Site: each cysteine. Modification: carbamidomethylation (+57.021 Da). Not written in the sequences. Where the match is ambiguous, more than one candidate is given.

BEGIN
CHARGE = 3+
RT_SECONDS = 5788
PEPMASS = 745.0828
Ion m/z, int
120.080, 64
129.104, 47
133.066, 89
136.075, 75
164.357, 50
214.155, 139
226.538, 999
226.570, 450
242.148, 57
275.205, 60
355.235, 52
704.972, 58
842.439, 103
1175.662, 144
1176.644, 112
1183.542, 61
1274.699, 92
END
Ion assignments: 275.205 = y2 +KK; 1175.662 = y10; 1274.699 = y11 +V; 242.148 = b2 +QL; 355.235 = b3 +L; 842.439 = b7-H2O; 214.155 = a2; 136.075 = immonium Y
ID: QLLVEYNVVTEELLSLDKK
P(correct): 0.90
Other candidates: n/a
PTMs: none | Elemental formula: C101H169N23O33 | Calculated mass: 2232.2253 Da | Explained intensity: 27% | Bond coverage: 5 of 18 | From protein: Squalene synthase (FOMPIDRAFT_1023447, S8ED48) | Position in protein: 131-149 | Observed mass: 2232.227 Da

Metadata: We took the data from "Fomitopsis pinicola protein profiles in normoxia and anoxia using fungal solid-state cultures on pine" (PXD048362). The biological material was derived from Fomitopsis pinicola. The digest was prepared with trypsin. The mass spectrometer used for acquisition was Orbitrap Exploris 480.